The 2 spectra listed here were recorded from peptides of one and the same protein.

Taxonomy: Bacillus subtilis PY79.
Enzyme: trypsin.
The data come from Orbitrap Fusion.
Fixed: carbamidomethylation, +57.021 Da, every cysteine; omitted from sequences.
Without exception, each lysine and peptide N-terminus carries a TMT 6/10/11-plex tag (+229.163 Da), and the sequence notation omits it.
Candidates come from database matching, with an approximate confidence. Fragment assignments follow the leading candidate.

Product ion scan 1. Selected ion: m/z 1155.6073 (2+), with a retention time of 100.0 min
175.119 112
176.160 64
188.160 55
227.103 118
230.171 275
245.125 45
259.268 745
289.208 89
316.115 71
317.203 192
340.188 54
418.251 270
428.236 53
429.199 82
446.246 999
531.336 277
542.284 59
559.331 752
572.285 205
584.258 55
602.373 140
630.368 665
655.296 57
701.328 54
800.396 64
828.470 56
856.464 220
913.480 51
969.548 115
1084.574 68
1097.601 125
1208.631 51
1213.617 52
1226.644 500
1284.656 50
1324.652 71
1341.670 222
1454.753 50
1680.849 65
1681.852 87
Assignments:
175.119 y1
227.103 PE internal
230.171 cleaved tag
245.125 y2-NH3
289.208 a1
316.115 N[Deamidated]EA internal
317.203 b1
340.188 PEI internal
418.251 a2
428.236 b2-H2O
429.199 IN[Deamidated]EA internal
446.246 b2
531.336 a3
559.331 b3
572.285 y4
584.258 PEIN[Deamidated]E internal
602.373 a4
630.368 b4
655.296 PEIN[Deamidated]EA internal
701.328 y5
800.396 y6
828.470 a6
856.464 b6
913.480 y7
969.548 b7
1084.574 b8
1097.601 y9
1208.631 y10-H2O
1213.617 b9
1226.644 y10
1284.656 b10
1324.652 y11-NH3
1341.670 y11
1454.753 y12
1680.849 y14
1681.852 y14 M+1
Likeliest peptide: SELAPEIN[Deamidated]EALIVEFYSR (99%)

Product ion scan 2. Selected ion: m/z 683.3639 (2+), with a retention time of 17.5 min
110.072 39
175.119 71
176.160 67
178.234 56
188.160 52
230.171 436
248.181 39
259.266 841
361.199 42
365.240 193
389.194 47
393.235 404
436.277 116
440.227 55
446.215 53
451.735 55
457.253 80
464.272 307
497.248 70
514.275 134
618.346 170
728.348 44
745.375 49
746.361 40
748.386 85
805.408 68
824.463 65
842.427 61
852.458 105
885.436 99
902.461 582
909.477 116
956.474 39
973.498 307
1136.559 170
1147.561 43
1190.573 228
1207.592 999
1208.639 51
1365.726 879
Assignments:
110.072 immonium H
175.119 y1
230.171 cleaved tag
365.240 a1
389.194 PGPH internal
393.235 b1
436.277 a2
440.227 y4-NH3
446.215 PGPHG internal
451.735 y9^2
457.253 y4
464.272 b2
497.248 y5-NH3
514.275 y5
618.346 b4
748.386 y7
805.408 y8
824.463 a6
852.458 b6
885.436 y9-NH3
902.461 y9
909.477 b7
956.474 y10-NH3
973.498 y10
1365.726 prec
Likeliest peptide: YAPGPHGPGQR (99%)

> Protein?
Small ribosomal subunit protein uS4 (rpsD, P21466).

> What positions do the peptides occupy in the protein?
YAPGPHGPGQR (31-41), SELAPEINEALIVEFYSR (183-200).

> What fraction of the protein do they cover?
They cover 14% of the protein, 29 of its 200 residues.